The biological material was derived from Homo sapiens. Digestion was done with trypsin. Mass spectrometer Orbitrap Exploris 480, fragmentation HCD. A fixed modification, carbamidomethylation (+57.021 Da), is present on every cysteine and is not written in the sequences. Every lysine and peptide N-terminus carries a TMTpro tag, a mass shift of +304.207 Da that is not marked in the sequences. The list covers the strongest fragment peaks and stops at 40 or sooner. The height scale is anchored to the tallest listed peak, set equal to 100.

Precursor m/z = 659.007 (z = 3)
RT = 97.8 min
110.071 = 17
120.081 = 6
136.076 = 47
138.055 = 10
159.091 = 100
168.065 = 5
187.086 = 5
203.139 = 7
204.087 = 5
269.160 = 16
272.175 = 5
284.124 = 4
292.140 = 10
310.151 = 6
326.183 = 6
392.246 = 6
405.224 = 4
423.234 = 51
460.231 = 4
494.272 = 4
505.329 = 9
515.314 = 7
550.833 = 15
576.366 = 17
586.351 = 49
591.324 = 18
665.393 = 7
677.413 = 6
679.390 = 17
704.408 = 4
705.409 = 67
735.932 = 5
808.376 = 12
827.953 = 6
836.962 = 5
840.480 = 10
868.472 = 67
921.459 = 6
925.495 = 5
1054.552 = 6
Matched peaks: y2 = 269.160; y3 = 326.183; y4 = 423.234; y5 = 494.272; y6 = 591.324; y8 = 808.376; y9 = 921.459; b1 = 392.246; b2 = 505.329; b3 = 576.366; b4 = 705.409; b5 = 868.472; b6 = 1054.552; y4-H2O = 405.224; a4 = 677.413; a5 = 840.480; int PGH = 292.140; int PAPGH = 460.231; immonium H = 110.071; immonium Y = 136.076; immonium W = 159.091
Potential peptides:
1. SIAQ(+0.98)YWLGCPAPGHL - 99%
Modifications: deamidation on Q4 | Molecular formula: C85[13C]7H136N20[15N]2O24S | Calculated monoisotopic mass: 1973.9994 Da | Intensity explained: 74% | From protein: Vitronectin (VTN, P04004) | Stretches of unproven order: G8-C9, H14-L15